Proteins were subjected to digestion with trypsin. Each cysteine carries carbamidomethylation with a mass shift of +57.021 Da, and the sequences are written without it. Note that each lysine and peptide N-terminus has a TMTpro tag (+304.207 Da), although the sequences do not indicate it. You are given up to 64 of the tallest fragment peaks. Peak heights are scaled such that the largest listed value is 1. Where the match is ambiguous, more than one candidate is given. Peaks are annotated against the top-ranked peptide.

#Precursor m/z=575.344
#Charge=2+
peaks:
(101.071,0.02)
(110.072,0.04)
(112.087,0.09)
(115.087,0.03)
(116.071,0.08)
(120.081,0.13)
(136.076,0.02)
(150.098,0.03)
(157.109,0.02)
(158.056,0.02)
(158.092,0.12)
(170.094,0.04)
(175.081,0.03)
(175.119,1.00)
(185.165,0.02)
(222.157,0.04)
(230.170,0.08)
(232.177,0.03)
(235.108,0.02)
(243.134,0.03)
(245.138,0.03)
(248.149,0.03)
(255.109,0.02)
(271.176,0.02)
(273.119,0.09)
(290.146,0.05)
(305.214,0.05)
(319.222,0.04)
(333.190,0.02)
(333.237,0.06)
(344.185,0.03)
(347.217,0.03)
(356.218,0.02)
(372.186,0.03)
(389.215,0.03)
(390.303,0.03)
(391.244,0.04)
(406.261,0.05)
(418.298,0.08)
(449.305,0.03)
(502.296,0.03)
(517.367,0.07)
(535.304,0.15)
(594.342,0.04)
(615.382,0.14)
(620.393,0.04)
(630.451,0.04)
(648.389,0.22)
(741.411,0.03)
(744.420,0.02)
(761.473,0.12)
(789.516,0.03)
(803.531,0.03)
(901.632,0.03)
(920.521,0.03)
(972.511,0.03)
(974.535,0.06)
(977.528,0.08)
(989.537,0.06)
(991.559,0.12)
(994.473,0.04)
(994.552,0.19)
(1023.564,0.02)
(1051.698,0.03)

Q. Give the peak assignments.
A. 175.119 y(1); 648.389 b(3); 535.304 b(2); 615.382 y(5); 158.092 y(1)-NH3; 761.473 b(4); 273.119 y(2)-NH3; 112.087 immonium R-NH3; 305.214 cleaved tag; 406.261 b(1); 290.146 y(2); 620.393 a(3); 389.215 y(3); 372.186 y(3)-NH3; 502.296 y(4); 243.134 internal EL; 356.218 internal ELL; 744.420 y(6); 157.109 y(1)-H2O

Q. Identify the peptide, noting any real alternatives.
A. TELLVDR
Probability: 99%

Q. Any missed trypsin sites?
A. Missed sites: 0.

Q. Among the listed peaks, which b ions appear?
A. b1, b2, b3 and b4.